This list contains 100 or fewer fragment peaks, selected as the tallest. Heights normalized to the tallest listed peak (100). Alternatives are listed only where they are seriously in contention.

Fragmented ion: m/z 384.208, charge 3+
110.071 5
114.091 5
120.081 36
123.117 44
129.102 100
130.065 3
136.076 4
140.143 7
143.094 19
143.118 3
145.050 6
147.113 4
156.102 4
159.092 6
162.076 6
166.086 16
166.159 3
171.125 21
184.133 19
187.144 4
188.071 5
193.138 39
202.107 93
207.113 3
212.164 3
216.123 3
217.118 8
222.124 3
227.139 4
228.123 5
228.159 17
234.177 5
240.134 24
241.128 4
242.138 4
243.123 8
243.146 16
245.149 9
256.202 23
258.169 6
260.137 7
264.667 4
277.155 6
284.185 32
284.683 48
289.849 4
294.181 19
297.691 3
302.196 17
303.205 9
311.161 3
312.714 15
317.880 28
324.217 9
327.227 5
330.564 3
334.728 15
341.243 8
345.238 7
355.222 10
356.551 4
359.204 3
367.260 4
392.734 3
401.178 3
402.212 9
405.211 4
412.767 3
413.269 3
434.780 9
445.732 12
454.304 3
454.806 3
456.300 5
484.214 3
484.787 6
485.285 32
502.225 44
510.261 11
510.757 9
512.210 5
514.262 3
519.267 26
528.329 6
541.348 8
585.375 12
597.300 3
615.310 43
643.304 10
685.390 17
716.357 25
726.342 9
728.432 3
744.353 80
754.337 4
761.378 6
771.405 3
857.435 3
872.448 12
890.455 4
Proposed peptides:
#1 LTREDLEKF (0.90)
Calculated monoisotopic mass: 1149.6030 Da | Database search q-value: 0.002 | Stretches of unproven order: T2-D5, L6-E7
Explained peaks: 615.310 [b(5)]; 120.081 [immonium F]; 519.267 [y(8)++]; 294.181 [y(2)]; 166.086 [y(1)]; 510.261 [y(8)-H2O++]; 510.757 [y(8)-NH3++]; 277.155 [y(2)-NH3]; 405.211 [y(3)-H2O]; 187.144 [a(2)]; 597.300 [b(5)-H2O]; 857.435 [b(7)]

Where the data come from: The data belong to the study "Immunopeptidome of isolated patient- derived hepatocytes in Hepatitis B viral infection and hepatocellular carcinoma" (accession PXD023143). Organism: Homo sapiens. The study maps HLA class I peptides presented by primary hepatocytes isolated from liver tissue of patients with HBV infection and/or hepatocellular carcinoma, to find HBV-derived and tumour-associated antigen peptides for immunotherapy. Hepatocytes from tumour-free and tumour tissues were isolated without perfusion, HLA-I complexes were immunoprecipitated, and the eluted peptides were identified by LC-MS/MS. Sample details: extract: HLA-I bound peptides (immunoprecipitation). No protease step here; the peptides were measured undigested. Instrument: Orbitrap Fusion Lumos (fragmentation by HCD).